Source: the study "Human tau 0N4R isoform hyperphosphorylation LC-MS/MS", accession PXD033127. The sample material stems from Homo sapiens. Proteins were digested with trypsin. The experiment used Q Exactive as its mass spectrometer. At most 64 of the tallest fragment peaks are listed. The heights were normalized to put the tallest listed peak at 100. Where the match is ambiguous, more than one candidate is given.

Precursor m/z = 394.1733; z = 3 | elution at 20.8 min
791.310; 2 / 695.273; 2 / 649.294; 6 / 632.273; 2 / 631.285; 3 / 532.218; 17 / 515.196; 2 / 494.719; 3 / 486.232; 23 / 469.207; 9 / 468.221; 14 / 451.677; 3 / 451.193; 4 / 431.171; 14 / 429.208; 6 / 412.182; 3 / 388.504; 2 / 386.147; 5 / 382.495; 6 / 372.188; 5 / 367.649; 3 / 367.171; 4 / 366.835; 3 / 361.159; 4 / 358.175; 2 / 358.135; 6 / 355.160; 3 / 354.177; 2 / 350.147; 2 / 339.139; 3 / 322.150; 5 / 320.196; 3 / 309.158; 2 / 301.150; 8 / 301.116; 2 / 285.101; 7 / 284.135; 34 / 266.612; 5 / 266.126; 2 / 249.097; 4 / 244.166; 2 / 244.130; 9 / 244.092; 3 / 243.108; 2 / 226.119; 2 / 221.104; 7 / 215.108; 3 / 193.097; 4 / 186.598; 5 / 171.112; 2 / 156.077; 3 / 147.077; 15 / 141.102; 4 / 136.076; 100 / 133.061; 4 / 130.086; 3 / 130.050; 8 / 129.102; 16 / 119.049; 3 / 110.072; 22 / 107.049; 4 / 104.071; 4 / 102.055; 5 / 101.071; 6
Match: KDQGGYTM[+15.9949]HQ (prob. 99%)
PTMs: oxidation on M8 | Elemental formula: C48H73N15O18S | Calculated monoisotopic mass: 1179.4979 Da | Error: +0.2 ppm | Share of listed intensity explained: 76% | Bonds covered: 8 of 9 | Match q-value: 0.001 | Measured neutral mass: 1179.498 Da | Termini: one end was not made by the enzyme | Stretches of unproven order: K1-D2
Peak identities: 101.071: immonium Q | 110.072: immonium H | 130.050: y1-NH3 | 136.076: immonium Y | 147.077: y1 | 186.598: b3++ | 215.108: b4++ | 226.119: b2-H2O | 243.108: int(QGG) | 244.092: int(DQ) | 244.130: b2 | 266.126: y2-H2O | 266.612: y4++ | 284.135: y2 | 285.101: int(M[+15.9949]H) | 301.116: int(DQG) | 339.139: y5-H2O++ | 354.177: b3-H2O | 355.160: b3-NH3 | 358.135: int(DQGG) | 367.171: y3-CH4SO | 367.649: y6-H2O++ | 372.188: b3 | 386.147: int(TM[+15.9949]H) | 412.182: b4-NH3 | 429.208: b4 | 431.171: y3 | 468.221: b5-H2O | 469.207: b5-NH3 | 486.232: b5 | 515.196: y4-NH3 | 532.218: y4 | 631.285: b6-H2O | 632.273: b6-NH3 | 649.294: b6 | 791.310: y7-H2O